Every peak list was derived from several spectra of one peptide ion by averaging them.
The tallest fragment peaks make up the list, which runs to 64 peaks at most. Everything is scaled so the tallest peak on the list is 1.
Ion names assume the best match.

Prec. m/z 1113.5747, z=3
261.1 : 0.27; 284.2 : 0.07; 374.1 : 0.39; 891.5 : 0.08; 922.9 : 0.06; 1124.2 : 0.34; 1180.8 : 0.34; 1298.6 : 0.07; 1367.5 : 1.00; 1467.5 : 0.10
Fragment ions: 1124.2 y21^2+; 1180.8 y22^2+; 1298.6 y12; 1367.5 y25^2+; 1467.5 y27^2+
Peptide call: EYISLPYLLYLQGGPGFESPRPTEAGGWLK 60% / none of these 40%

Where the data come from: Taxonomy: Zea mays. Ions fragmented via HCD. Low-resolution MS/MS; allow 0.5 m/z on fragment masses.